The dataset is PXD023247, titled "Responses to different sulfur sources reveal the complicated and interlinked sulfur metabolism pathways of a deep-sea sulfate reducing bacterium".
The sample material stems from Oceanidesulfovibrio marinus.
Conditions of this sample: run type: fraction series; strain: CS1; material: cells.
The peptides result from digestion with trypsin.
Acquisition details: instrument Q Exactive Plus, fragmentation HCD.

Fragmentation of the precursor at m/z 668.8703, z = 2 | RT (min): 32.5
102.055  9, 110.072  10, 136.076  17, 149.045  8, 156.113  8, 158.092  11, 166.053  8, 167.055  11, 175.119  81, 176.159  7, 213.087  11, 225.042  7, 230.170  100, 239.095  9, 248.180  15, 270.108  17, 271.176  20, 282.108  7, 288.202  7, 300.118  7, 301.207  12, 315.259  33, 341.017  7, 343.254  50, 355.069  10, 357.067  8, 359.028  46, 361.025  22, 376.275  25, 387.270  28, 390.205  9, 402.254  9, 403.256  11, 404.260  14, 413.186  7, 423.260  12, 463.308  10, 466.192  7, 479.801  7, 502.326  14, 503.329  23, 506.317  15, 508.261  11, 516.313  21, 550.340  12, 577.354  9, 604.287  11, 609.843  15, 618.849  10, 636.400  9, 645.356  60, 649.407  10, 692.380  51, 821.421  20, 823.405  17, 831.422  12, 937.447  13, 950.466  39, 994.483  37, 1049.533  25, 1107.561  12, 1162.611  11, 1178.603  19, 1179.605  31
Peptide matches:
* (+229.16)-IYADEEVLR (confident, 99%)
Error: +1.7 ppm
Explained intensity: 55%
Cleavages seen: 8 of 8
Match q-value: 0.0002
From protein: Proline--tRNA ligase (proS, A0A6P1ZGF5)
Protein positions: 345-353
Residues whose order the peaks leave open: none
Ion assignments: {"102.055": "E immonium", "136.076": "Y immonium", "158.092": "y1-NH3", "175.119": "y1", "230.170": "cleaved tag", "271.176": "y2-NH3", "288.202": "y2", "315.259": "a1", "343.254": "b1", "387.270": "y3", "506.317": "b2", "516.313": "y4", "577.354": "b3", "645.356": "y5", "692.380": "b4", "821.421": "b5", "831.422": "y7", "950.466": "b6", "994.483": "y8", "1049.533": "b7", "1162.611": "b8"}